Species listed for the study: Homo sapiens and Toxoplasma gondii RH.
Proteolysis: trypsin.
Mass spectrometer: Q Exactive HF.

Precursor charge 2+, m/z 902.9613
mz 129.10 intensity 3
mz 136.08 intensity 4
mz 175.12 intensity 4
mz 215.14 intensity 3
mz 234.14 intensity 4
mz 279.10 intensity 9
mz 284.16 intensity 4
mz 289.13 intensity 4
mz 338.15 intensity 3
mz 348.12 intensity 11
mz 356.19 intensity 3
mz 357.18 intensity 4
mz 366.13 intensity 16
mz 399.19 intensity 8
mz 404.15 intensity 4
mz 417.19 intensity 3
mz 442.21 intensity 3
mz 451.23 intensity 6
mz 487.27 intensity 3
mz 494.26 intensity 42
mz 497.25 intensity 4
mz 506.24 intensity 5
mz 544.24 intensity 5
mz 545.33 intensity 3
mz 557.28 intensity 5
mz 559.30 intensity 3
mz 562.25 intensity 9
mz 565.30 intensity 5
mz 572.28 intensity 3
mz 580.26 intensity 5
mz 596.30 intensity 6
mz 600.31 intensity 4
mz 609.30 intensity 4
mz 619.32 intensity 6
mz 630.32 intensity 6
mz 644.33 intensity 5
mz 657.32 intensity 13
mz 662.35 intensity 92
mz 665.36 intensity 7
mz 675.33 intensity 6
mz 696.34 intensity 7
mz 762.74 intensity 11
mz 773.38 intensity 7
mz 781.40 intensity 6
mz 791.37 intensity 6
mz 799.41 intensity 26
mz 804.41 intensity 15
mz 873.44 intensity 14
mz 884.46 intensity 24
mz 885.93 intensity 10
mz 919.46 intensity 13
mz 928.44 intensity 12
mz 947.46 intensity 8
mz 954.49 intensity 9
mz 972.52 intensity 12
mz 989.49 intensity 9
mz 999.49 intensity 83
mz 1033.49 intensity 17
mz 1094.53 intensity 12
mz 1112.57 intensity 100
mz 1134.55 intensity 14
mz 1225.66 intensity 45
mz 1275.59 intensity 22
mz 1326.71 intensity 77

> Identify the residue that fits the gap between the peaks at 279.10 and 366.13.
The peaks are 87.03 apart, matching serine (S) with residue mass 87.03.

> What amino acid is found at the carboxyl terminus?
It is lysine (K).

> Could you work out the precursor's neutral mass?
That works out to 1803.908 Da: (m/z − 1.00728) × 2.

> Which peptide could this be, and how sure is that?
YDSITLIAEHPAPYSK [almost certain, 99%]

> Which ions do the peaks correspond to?
234.14,y2+
494.26,y4+
565.30,y5+
662.35,y6+
799.41,y7+
928.44,y8+
999.49,y9+
1112.57,y10+
1225.66,y11+
1326.71,y12+
279.10,b2+
366.13,b3+
580.26,b5+
129.10,y1-H2O+
644.33,y6-H2O+
781.40,y7-H2O+
348.12,b3-H2O+
562.25,b5-H2O+
675.33,b6-H2O+
215.14,int(IT)
338.15,int(AEH)
451.23,int(IAEH)
136.08,immonium Y

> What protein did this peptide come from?
Ubiquitin carboxyl-terminal hydrolase family 2 protein (BN1205_083190, V4ZIR0, Toxoplasma gondii), residues 2269 to 2284.